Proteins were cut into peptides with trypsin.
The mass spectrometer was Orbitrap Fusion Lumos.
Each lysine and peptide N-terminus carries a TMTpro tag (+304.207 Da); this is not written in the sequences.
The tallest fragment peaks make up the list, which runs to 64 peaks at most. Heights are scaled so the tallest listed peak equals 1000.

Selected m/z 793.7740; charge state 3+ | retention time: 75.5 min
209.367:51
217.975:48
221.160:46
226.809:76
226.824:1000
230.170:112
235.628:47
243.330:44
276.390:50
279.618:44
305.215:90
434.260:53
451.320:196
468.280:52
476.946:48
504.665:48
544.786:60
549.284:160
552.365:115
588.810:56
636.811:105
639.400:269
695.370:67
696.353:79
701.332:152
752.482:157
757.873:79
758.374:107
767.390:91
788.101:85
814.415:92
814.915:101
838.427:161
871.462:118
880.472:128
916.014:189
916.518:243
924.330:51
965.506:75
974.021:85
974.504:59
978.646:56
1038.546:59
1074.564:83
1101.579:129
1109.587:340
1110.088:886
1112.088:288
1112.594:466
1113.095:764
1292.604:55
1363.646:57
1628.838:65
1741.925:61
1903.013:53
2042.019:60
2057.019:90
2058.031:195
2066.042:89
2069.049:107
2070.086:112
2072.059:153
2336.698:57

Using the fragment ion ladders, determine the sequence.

Precursor m/z = 793.7740, charge = 3+, neutral mass = 2378.300 Da.

y ions in order from the C-terminus, measured from water plus a proton (19.018):
y1 451.320: +432.302 = K(+304.21)
y2 552.365: +101.045 = T
y3 639.400: +87.035 = S
y4 752.482: +113.082 = L/I
y6 978.646: +226.164 = a mass that would fit L/I + L/I
From the final y ion to the full peptide (MH+): 1400.66 = a gap of unknown composition

Reading from the N-terminal end, the b series starts at a proton (1.007):
b1 434.260: +433.253 = E with the terminal +304.21
b2 549.284: +115.024 = D
b3 696.353: +147.069 = F
b4 767.390: +71.037 = A
b5 838.427: +71.037 = A

From b 838.427, y 978.646 and the neutral mass: 563.24 = a gap of unknown composition

That gives EDFAA[563.24 Da][226.164 Da]LSTK; these steps do not settle the rest. Any L could be I.

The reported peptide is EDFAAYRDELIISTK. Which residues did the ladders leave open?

563.24 = YRDE (calculated 563.234)
226.164 = LI (calculated 226.168)
The whole peptide comes to 2378.298 Da, against 2378.300 measured.

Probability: 99%
Assignments: 639.400 y3; 916.518 y13^2 isotope; 451.320 y1; 916.014 y13^2; 838.427 b5; 549.284 b2; 752.482 y4; 701.332 b9^2; 552.365 y2; 758.374 b10^2 isotope; 636.811 b8^2; 814.915 b11^2 isotope; 814.415 b11^2; 767.390 b4; 305.215 tag ion; 788.101 precursor-NH3^3; 757.873 b10^2; 696.353 b3; 978.646 y6; 434.260 b1